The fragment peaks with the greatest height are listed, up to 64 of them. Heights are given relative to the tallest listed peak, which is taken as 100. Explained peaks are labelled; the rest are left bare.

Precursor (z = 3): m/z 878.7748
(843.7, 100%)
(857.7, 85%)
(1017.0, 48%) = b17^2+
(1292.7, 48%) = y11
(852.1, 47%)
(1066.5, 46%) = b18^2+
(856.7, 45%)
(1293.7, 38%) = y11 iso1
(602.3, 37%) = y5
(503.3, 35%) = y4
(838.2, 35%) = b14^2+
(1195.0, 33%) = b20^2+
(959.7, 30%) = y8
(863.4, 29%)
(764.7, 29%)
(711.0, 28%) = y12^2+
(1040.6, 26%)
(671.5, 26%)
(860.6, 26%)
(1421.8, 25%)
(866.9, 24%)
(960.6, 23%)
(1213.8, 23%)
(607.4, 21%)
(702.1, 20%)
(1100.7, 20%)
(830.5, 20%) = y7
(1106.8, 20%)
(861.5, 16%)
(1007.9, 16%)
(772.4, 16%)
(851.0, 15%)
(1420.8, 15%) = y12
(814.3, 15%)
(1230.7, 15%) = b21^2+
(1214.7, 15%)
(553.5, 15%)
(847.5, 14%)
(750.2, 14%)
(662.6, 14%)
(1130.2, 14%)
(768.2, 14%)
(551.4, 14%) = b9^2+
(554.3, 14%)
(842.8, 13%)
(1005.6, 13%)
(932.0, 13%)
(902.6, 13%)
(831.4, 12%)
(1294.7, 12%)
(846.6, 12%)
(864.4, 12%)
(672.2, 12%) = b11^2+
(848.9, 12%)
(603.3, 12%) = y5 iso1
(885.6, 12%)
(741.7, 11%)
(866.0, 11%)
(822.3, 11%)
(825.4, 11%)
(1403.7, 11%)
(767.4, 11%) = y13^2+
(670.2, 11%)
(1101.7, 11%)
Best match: KK[Carboxymethyl]LETDISQIQGEM[Oxidation]EDIVQEAR (prob. 0.20) or K[Carboxymethyl]KLETDISQIQGEM[Oxidation]EDIVQEAR (prob. 0.20) or other (prob. 0.60)
Same sequence; the site is what is uncertain.
Neutral mass: 2633.303 Da

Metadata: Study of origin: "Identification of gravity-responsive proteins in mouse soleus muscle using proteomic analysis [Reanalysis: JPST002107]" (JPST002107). Species: Mus musculus. Protease for the digest: trypsin. Data were collected with CID fragmentation on LTQ Orbitrap Elite. The fragment scans are low resolution (about ±0.5 m/z).